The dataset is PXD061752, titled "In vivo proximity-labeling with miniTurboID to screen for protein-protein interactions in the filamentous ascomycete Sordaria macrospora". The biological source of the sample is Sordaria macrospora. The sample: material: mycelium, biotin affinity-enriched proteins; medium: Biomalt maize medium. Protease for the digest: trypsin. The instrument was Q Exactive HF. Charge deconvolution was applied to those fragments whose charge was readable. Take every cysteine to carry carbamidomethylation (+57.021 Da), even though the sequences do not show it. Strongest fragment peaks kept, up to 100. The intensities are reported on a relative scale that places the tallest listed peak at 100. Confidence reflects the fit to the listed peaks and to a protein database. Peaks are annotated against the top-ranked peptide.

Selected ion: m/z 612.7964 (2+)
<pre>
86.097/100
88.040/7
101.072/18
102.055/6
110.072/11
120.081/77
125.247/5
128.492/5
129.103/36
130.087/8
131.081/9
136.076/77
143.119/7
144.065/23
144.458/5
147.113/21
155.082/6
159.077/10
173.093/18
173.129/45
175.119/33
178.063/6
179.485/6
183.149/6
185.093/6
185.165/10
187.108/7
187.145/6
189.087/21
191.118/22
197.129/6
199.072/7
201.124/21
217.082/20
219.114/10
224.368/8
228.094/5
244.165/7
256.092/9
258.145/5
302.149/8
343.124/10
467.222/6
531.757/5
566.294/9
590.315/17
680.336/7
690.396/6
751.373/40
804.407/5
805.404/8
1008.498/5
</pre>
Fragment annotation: y1 +R = 175.119; y3 +YE = 467.222; y4 +V = 566.294; y5 +N = 680.336; y6 +A = 751.373; b2 +DT = 217.082; b2-H2O = 199.072; b3-H2O = 256.092; b4-H2O = 343.124; a1 = 88.040; a2 = 189.087; internal TG-CO = 131.081; internal TG = 159.077; internal SI-CO = 173.129; internal SI = 201.124; internal GSI = 258.145; Imm-L/I = 86.097; Imm-E = 102.055; Imm-Y = 136.076
Candidate peptides: {"DTGSIANVYER": "very strong"}
PTMs: none
Formula: C51H81N15O20
Calculated monoisotopic mass: 1223.5782 Da
Mass error: +0.0 ppm
Bond coverage: 6 of 10
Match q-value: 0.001
Precursor neutral mass: 1223.578 Da
Order taken from the database: D1-T2, G3-I5, Y9-E10